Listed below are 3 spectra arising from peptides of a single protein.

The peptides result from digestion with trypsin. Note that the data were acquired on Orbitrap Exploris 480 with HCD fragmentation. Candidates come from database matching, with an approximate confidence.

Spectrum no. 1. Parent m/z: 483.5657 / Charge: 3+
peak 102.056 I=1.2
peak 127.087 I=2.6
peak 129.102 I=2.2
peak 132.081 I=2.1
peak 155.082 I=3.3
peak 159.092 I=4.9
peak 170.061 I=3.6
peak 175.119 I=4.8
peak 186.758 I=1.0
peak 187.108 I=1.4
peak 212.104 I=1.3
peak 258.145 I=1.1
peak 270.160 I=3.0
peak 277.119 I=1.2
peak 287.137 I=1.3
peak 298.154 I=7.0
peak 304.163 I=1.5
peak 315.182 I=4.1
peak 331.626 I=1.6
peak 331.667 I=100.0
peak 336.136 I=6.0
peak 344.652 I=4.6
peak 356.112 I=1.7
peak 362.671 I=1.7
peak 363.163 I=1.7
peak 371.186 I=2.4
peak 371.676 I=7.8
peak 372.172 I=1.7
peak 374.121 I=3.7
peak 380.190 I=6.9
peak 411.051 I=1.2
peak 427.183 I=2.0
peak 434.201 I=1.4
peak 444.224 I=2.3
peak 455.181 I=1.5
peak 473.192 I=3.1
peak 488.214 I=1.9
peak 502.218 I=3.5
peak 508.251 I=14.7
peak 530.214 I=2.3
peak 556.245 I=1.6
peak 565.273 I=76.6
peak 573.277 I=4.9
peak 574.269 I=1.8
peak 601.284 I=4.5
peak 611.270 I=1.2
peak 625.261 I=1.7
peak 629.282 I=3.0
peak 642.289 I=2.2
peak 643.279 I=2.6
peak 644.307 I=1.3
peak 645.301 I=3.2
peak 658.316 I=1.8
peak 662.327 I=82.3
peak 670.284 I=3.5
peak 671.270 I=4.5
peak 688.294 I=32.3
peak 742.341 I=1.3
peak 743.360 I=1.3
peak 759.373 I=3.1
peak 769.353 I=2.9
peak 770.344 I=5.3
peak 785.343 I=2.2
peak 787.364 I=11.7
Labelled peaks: y1 +R (175.119); y2 +E (304.163); y4 +GF (508.251); y5 +G (565.273); y6 +P (662.327); y6++ (331.667); b2 +WK (315.182); b3 +E (444.224); b4++ +E (287.137); b5 +D (688.294); b5++ (344.652); b6 +V (787.364); y3-NH3 (434.201); y6-NH3 (645.301); b2-NH3 (298.154); b4-NH3 (556.245); b5-H2O (670.284); b5-NH3 (671.270); b5-NH3++ (336.136); b6-H2O (769.353); b6-NH3 (770.344); b11-NH3++ (629.282); internal-PG-CO (127.087); internal-PG (155.082); internal-PGG (212.104); internal-KE (258.145); internal-FE (277.119); internal-EED-H2O (356.112); internal-EED (374.121); internal-PGGFE (488.214); internal-KEED (502.218); imm. E (102.056); imm. W (159.092)
Best candidate: WKEEDVPGGFER
Probability: 0.99

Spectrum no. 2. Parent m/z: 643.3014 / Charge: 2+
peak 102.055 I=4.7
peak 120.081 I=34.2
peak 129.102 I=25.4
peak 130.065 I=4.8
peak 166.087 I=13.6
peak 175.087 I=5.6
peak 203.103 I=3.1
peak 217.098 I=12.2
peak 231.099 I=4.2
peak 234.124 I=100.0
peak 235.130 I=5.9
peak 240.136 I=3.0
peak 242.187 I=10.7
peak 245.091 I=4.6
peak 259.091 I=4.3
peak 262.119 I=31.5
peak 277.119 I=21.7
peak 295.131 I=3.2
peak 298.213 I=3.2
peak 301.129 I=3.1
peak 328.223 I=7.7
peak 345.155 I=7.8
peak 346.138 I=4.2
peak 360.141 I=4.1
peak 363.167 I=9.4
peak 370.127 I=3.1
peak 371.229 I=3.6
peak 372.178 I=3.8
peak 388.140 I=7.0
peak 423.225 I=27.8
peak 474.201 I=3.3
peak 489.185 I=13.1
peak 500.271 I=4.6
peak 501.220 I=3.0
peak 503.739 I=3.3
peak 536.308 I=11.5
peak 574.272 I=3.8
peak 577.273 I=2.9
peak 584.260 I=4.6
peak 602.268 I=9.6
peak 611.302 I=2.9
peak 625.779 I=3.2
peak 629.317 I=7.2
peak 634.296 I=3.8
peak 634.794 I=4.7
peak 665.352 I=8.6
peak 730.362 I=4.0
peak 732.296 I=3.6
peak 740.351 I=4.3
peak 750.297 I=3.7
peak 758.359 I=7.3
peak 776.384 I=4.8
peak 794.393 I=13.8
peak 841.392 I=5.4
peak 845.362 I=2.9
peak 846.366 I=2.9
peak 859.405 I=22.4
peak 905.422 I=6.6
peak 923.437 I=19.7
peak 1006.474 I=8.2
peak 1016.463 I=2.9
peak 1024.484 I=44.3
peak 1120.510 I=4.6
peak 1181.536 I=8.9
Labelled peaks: y1 +F (166.087); y2 +E (295.131); y3 +K (423.225); y4 +L (536.308); y5 +E (665.352); y6 +E (794.393); y7 +E (923.437); y8 +T (1024.484); b2 +NF (262.119); b3 +T (363.167); b6 +EEE (750.297); b9 +LKE (1120.510); y2-H2O (277.119); y6-H2O (776.384); y7-H2O (905.422); y8-H2O (1006.474); y8-H2O++ (503.739); y9-H2O++ (577.273); b2-NH3 (245.091); b3-H2O (345.155); b3-NH3 (346.138); b4-H2O (474.201); b7-H2O (845.362); a2 (234.124); prec-H2O++ (634.296); prec-NH3++ (634.794); internal-TE-CO (203.103); internal-TE (231.099); internal-LK (242.187); internal-EE (259.091); internal-TEE (360.141); internal-ELK (371.229); internal-EEL (372.178); internal-TEEE (489.185); internal-EELK (500.271); internal-EEEL (501.220); imm. E (102.055); imm. F (120.081); b7-H2O 13C (846.366)
Best candidate: NFTEEELKEF
Probability: 0.99

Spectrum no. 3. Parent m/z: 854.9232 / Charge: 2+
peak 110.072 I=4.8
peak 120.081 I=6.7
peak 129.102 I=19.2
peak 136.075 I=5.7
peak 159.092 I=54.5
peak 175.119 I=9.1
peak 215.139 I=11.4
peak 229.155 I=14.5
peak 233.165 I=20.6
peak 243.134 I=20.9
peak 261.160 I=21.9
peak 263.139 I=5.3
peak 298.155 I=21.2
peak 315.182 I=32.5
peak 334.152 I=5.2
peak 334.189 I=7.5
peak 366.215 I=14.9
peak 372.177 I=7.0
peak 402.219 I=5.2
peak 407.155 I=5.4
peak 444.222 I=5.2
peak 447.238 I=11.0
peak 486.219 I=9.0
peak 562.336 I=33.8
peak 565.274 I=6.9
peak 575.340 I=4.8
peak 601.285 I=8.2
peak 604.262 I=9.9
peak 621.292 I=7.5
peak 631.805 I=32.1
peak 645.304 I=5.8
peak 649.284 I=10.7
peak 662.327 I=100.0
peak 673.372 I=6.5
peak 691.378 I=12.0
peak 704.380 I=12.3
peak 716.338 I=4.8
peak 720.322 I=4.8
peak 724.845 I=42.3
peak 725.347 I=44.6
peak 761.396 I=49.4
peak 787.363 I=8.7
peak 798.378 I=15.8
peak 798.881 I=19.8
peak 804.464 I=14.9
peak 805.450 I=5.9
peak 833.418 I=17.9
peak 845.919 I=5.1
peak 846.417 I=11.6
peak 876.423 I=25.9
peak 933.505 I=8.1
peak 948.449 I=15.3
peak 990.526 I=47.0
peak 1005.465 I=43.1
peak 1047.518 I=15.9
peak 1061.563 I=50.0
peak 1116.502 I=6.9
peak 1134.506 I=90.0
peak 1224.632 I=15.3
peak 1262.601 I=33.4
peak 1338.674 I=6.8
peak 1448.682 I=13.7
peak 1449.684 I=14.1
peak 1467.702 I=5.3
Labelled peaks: y1 +R (175.119); y5 (565.274); y6 +P (662.327); y7 +V (761.396); y8 +D (876.423); y9 +E (1005.465); y10 +E (1134.506); y11 +K (1262.601); y11++ (631.805); y12 +W (1448.682); y12++ (724.845); y13++ +F (798.378); b2 +IF (261.160); b3 +W (447.238); b4 +K (575.340); b5 +E (704.380); b6 +E (833.418); b7 +D (948.449); b8 +V (1047.518); y6-NH3 (645.304); y10-H2O (1116.502); y12-NH3++ (716.338); b11-NH3++ (621.292); a2 (233.165); prec-H2O++ (845.919); internal-WK (315.182); internal-WKE (444.222); imm. F (120.081); imm. W (159.092); y12++ 13C (725.347); y13++ 13C (798.881); y12 13C (1449.684)
Best candidate: IFWKEEDVPGGFER
Probability: 0.99

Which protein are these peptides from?
Dissimilatory sulfite reductase alpha subunit (SAMN02745219_00872, A0A1M6D9M2, Desulfofundulus thermosubterraneus).

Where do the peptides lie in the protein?
NFTEEELKEF (26-35), IFWKEEDVPGGFER (447-460), WKEEDVPGGFER (449-460).

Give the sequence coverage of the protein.
Of 471 residues, they cover 24 (5%).